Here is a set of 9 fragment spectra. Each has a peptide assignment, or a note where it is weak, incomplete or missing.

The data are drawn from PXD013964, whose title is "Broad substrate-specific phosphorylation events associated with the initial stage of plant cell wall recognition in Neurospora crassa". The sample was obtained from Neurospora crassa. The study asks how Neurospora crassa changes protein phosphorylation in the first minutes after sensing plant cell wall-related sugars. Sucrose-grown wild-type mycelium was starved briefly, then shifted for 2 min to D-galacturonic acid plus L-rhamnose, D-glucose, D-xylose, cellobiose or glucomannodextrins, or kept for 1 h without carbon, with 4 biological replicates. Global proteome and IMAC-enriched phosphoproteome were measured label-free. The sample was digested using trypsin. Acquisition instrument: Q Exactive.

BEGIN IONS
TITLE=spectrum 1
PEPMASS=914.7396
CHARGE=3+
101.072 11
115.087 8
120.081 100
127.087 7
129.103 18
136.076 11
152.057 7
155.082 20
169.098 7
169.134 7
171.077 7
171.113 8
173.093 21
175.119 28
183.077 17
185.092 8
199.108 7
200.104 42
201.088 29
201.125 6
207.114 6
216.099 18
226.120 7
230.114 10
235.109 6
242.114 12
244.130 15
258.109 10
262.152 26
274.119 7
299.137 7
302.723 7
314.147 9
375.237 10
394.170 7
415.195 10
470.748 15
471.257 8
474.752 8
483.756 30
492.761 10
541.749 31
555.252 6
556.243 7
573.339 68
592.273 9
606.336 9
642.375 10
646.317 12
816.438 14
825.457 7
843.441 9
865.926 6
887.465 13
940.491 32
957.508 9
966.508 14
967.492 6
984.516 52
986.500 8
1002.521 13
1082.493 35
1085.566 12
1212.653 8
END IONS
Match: AQNTGTSTGSFGSGSFATPGSTS(+79.97)PTLSR picked at isotope +1, moderate, 65% or AQNTGTSTGSFGSGSFATPGS(+79.97)TSPTLSR picked at isotope +1, very weak, 10% or AQNTGTSTGSFGSGSFATPGST(+79.97)SPTLSR picked at isotope +1, very weak, 10%
Same sequence; the site is what is uncertain.
Organism: Neurospora crassa
Peak identities (best match): 101.072 imm. Q, 120.081 imm. F, 127.087 int PG-28, 155.082 int PG, 171.113 int TP-28, 173.093 int AT, 175.119 y1, 183.077 b2-17, 199.108 int TP, 200.104 b2, 201.125 int LS, 207.114 int SF-28, 216.099 int NT, 235.109 int SF, 242.114 int PGS, 262.152 y2, 314.147 b3, 375.237 y3, 415.195 b4, 492.761 y10-98^2+, 541.749 y10^2+, 555.252 b6-18, 556.243 b6-17, 573.339 y5, 592.273 y11^2+, 887.465 y9-98, 984.516 y10-98, 1082.493 y10, 1085.566 y11-98

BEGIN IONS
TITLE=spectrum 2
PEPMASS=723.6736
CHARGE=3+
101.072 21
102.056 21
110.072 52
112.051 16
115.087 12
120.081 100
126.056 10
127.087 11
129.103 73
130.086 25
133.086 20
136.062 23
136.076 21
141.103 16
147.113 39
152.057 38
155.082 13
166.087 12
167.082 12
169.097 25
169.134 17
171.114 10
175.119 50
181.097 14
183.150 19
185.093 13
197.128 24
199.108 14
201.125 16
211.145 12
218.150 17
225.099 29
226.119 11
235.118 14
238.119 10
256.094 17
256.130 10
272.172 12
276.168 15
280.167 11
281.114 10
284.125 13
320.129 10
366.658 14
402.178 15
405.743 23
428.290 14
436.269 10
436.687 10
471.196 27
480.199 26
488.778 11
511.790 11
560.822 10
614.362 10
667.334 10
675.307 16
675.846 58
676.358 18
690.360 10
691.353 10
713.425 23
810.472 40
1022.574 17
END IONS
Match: HSPHASDAS(+79.97)SVTTPPTSPIAK picked at isotope +1, moderate, 70% or HSPHASDASS(+79.97)VTTPPTSPIAK picked at isotope +1, very weak, 10%
Same sequence; the site is what is uncertain.
Peak identities (best match): 110.072 imm. H, 129.103 y1-18, 130.086 y1-17, 147.113 y1, 201.125 y2-17, 218.150 y2, 225.099 b2, 366.658 b7^2+, 402.178 b8^2+, 405.743 y8^2+, 428.290 y4, 436.687 b9-98^2+, 480.199 b10-98^2+, 713.425 y7, 810.472 y8

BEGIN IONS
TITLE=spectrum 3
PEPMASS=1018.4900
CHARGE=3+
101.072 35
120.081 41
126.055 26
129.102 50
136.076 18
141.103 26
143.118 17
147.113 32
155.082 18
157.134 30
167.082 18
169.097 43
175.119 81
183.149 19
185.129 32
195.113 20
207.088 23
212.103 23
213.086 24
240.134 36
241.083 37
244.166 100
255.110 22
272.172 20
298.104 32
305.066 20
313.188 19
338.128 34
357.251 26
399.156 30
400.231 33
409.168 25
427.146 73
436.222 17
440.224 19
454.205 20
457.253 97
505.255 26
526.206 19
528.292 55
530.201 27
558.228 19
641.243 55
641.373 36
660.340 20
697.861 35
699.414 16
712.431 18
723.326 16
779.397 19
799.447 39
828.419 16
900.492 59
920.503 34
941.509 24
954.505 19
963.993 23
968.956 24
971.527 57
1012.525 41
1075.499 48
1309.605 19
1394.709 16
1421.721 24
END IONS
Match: AIQNGT(+79.97)PLSPTLAGISS(+79.97)PSQATSALAGPGAR picked at isotope +2, very weak, 20% or AIQNGT(+79.97)PLS(+79.97)PTLAGISSPSQATSALAGPGAR picked at isotope +2, very weak, 15% or AIQNGT(+79.97)PLSPTLAGIS(+79.97)SPSQATSALAGPGAR picked at isotope +2, very weak, 15% or AIQNGTPLS(+79.97)PTLAGISS(+79.97)PSQATSALAGPGAR picked at isotope +2, very weak, 15%
Same sequence; the site is what is uncertain.
Peak identities (best match): 101.072 imm. Q, 157.134 a2, 175.119 y1, 185.129 b2, 212.103 int GPG, 313.188 b3, 400.231 y4, 440.224 y5-17, 457.253 y5, 528.292 y6, 641.373 y7, 799.447 y9, 900.492 y10, 954.505 y11-17, 971.527 y11

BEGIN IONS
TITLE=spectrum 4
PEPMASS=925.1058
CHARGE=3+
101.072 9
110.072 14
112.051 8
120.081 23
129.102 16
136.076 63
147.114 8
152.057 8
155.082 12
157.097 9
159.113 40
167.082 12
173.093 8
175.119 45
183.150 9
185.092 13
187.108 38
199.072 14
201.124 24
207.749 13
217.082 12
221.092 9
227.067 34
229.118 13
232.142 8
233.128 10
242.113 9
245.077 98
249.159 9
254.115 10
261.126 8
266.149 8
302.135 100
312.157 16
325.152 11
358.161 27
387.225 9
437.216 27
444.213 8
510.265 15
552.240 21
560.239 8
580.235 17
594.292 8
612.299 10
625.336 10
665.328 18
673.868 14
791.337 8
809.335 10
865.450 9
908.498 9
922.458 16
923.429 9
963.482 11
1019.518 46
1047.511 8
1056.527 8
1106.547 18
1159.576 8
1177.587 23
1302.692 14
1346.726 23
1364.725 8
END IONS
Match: SVDLPSSATSVTS(+79.97)PSVASPGSILDFDR picked at isotope +1, very weak, 30% or SVDLPS(+79.97)SATSVTSPSVASPGSILDFDR picked at isotope +1, very weak, 20% or SVDLPSS(+79.97)ATSVTSPSVASPGSILDFDR picked at isotope +1, very weak, 10% or SVDLPSSATS(+79.97)VTSPSVASPGSILDFDR picked at isotope +1, very weak, 10%
Same sequence; the site is what is uncertain.
Peak identities (best match): 120.081 imm. F, 159.113 a2, 175.119 y1, 187.108 b2, 242.113 int SPG, 302.135 b3, 437.216 y3, 444.213 int PSSAT, 510.265 y9^2+, 552.240 y4, 665.328 y5, 865.450 y7, 922.458 y8, 1019.518 y9, 1106.547 y10, 1159.576 y11-18, 1177.587 y11

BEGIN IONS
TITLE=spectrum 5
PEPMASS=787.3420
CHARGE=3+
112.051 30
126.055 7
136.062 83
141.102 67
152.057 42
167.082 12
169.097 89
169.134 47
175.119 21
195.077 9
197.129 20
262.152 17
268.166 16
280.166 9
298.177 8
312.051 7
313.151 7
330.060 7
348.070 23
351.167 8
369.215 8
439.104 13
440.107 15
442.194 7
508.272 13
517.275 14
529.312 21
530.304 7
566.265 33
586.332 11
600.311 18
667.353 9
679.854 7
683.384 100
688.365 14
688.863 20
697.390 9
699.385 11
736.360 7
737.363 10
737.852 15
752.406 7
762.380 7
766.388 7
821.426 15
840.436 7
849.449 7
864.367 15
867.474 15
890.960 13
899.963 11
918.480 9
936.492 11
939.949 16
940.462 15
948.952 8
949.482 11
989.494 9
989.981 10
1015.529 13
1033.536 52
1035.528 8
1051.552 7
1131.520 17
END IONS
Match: APVTATRTS(+79.97)PS(+79.97)PPSS(+79.97)PGPAVSR, moderate, 75% or APVTATRT(+79.97)SPS(+79.97)PPSS(+79.97)PGPAVSR, very weak, 10% or APVTAT(+79.97)RTSPS(+79.97)PPSS(+79.97)PGPAVSR, very weak, 5%
Same sequence; the site is what is uncertain.
Organism: Neurospora crassa
Peak identities (best match): 141.102 a2, 169.097 b2, 169.134 int PV-28, 175.119 y1, 197.129 int PV, 262.152 y2, 268.166 b3, 280.166 int PVT-18, 298.177 int PVT, 369.215 b4, 517.275 y11-98^2+, 529.312 y5, 566.265 y11^2+, 586.332 y6, 683.384 y7, 752.406 y8-98, 867.474 b9-98, 936.492 y10-98, 1033.536 y11-98, 1131.520 y11

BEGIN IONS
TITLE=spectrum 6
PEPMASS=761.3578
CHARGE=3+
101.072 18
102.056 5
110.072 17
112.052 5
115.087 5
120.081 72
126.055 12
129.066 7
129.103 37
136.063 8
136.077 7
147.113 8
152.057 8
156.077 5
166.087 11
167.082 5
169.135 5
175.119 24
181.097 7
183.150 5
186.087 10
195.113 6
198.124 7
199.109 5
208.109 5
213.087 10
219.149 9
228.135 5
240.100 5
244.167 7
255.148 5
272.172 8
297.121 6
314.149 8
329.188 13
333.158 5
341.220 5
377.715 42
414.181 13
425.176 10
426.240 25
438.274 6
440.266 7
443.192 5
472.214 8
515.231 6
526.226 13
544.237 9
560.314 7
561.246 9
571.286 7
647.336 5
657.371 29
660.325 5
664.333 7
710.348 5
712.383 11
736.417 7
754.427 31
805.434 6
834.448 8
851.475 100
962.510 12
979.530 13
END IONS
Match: S(+79.97)STGQTPMGQFVQPPPSAGGLR picked at isotope +2, very weak, 30% or SSTGQT(+79.97)PMGQFVQPPPSAGGLR picked at isotope +2, very weak, 30% or SS(+79.97)TGQTPMGQFVQPPPSAGGLR picked at isotope +2, very weak, 15% or SST(+79.97)GQTPMGQFVQPPPSAGGLR picked at isotope +2, very weak, 10%
Same sequence; the site is what is uncertain.
Organism: Neurospora crassa
Peak identities (best match): 101.072 imm. Q, 120.081 imm. F, 129.066 int AG, 175.119 y1, 181.097 int TP-18, 186.087 int GQ, 195.113 int PP, 199.109 int TP, 228.135 int VQ, 329.188 y7^2+, 333.158 int GQF, 377.715 y8^2+, 414.181 int PMGQ, 426.240 y9^2+, 443.192 b5-98, 544.237 b6-98, 560.314 y6, 561.246 int PMGQF, 657.371 y7, 736.417 y8-18, 754.427 y8, 834.448 y9-17, 851.475 y9, 962.510 y10-17, 979.530 y10

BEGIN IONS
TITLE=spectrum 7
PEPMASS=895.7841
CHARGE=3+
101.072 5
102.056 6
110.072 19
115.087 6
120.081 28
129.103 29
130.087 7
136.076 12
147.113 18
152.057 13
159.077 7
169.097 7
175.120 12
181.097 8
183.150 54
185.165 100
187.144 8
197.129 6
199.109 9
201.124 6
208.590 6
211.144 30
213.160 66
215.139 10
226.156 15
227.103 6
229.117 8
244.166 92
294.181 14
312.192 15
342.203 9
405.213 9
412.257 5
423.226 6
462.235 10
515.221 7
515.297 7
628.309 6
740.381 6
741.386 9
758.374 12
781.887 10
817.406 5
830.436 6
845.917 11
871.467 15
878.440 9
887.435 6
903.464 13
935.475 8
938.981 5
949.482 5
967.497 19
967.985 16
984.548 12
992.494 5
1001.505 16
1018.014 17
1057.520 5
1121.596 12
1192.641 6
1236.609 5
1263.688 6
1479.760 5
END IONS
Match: IVEPLTGAGS(+79.97)TVSEAAHLINERDPK picked at isotope +1, moderate, 65% or IVEPLTGAGST(+79.97)VSEAAHLINERDPK picked at isotope +1, very weak, 35%
Same sequence; the site is what is uncertain.
Organism: Neurospora crassa
Peak identities (best match): 102.056 imm. E, 110.072 imm. H, 129.103 y1-18, 130.087 y1-17, 147.113 y1, 159.077 int TG, 183.150 int PL-28, 185.165 a2, 187.144 int LT-28, 197.129 int LT-18, 199.109 int EP-28, 201.124 int TV, 211.144 int PL, 213.160 b2, 215.139 int LT, 226.156 y2-18, 227.103 int EP, 229.117 int VE, 244.166 y2, 294.181 int PLT-18, 312.192 int PLT, 342.203 b3, 515.221 int NERD, 515.297 y4, 740.381 y13^2+, 758.374 y6, 871.467 y7, 903.464 y17-98^2+, 938.981 y18-98^2+, 967.497 y19-98^2+, 984.548 y8, 1018.014 y20-98^2+, 1121.596 y9, 1192.641 y10, 1236.609 y23^2+, 1263.688 y11, 1479.760 y13

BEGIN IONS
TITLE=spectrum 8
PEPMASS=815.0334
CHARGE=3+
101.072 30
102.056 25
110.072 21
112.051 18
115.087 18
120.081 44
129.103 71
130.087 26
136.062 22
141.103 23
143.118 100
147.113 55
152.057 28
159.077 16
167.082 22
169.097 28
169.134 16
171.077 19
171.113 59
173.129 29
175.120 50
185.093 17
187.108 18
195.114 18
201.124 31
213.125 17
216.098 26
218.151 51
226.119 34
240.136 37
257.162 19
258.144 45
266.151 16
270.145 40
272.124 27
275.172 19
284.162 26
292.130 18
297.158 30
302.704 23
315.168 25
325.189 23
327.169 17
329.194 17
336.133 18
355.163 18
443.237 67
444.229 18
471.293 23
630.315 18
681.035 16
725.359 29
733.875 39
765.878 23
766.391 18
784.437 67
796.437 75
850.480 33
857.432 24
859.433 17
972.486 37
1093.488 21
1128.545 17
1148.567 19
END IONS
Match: GLSGLSQSNDASVSS(+79.97)PAAERDDAK picked at isotope +1, moderate, 70% or GLSGLSQSNDASVS(+79.97)SPAAERDDAK picked at isotope +1, very weak, 15%
Same sequence; the site is what is uncertain.
Peak identities (best match): 101.072 imm. Q, 102.056 imm. E, 129.103 y1-18, 130.087 y1-17, 143.118 a2, 147.113 y1, 171.113 b2, 201.124 y2-17, 218.151 y2, 240.136 b3-18, 258.144 b3, 272.124 int AAE, 297.158 b4-18, 315.168 b4, 972.486 y9, 1128.545 y11-98

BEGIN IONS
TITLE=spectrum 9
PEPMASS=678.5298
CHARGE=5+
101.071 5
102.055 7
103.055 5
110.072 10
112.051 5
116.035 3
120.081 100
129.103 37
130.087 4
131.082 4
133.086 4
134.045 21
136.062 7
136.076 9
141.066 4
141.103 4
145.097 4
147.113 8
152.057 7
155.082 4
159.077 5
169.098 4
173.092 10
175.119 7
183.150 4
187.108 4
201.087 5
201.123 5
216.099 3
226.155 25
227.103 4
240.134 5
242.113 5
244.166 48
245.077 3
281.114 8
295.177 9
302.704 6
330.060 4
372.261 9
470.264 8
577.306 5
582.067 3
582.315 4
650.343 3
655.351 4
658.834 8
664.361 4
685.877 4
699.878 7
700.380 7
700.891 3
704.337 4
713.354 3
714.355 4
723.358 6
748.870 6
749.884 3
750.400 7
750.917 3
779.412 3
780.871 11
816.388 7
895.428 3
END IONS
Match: TAS(+79.97)PKPAPPRPASSATGTADEYSYRPYDKPK picked at isotope +2, moderate, 80% or TASPKPAPPRPAS(+79.97)SATGTADEYSYRPYDKPK picked at isotope +2, very weak, 5%
Same sequence; the site is what is uncertain.
Organism: Neurospora crassa
Peak identities (best match): 102.055 imm. E, 129.103 y1-18, 130.087 y1-17, 136.076 imm. Y, 145.097 a2, 147.113 y1, 155.082 b2-18, 173.092 b2, 226.155 y2-18, 242.113 b3-98, 244.166 y2, 372.261 y3, 470.264 y4-17, 577.306 y9^2+, 650.343 y5, 658.834 y10^2+, 664.361 b14-98^2+, 699.878 b15-98^2+, 700.380 b15-98^2+ 13C, 704.337 b14-18^2+, 713.354 b14^2+, 714.355 y11-18^2+, 723.358 y11^2+, 748.870 b15^2+, 750.400 b16-98^2+, 780.871 y12^2+, 816.388 y13^2+, 895.428 y15^2+